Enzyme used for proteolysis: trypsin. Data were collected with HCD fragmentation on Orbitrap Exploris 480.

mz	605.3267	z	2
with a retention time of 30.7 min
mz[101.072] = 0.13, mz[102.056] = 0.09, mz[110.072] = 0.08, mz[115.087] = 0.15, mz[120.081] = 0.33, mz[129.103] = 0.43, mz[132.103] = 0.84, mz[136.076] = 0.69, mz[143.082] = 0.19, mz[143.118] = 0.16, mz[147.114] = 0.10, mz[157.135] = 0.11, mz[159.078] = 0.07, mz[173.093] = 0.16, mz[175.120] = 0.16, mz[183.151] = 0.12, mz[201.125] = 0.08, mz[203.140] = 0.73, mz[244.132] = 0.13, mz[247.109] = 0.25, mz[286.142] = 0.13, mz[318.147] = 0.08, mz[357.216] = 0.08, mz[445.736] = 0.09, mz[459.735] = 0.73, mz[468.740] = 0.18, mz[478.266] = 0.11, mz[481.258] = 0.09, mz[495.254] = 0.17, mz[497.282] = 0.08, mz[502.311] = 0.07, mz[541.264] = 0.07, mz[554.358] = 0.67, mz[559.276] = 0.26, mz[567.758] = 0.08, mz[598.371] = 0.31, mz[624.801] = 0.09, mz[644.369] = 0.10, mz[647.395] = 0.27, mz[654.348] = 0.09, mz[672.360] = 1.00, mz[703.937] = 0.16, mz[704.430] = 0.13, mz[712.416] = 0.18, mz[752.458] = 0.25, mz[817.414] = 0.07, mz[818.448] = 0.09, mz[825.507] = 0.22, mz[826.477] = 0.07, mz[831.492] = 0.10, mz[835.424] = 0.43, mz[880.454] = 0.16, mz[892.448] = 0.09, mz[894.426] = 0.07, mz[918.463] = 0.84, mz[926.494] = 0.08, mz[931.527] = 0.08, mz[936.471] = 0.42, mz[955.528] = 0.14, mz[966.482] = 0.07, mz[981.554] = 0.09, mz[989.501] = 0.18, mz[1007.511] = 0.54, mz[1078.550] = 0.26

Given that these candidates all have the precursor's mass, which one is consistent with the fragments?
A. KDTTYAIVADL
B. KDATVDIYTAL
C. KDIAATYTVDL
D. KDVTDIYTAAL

Chosen: D (KDVTDIYTAAL). Matching the b and y ions to the spectrum gives 3 for A, 5 for B, 4 for C and 10 for D.

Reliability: 99%
Interpreted peaks: AA-CO internal = 115.087; y1 = 132.103; Imm-Y = 136.076; AA internal = 143.082; TA internal = 173.093; VT internal = 201.125; y2 = 203.140; b2 = 244.132; y4-H2O = 357.216; b8-H2O²⁺ = 459.735; b8²⁺ = 468.740; b9-H2O²⁺ = 495.254; b5-H2O = 541.264; b5 = 559.276; a6 = 644.369; b6-H2O = 654.348; b6 = 672.360; b7-H2O = 817.414; b7 = 835.424; b8-H2O = 918.463; b8 = 936.471; b9-H2O = 989.501; b9 = 1007.511; b10 = 1078.550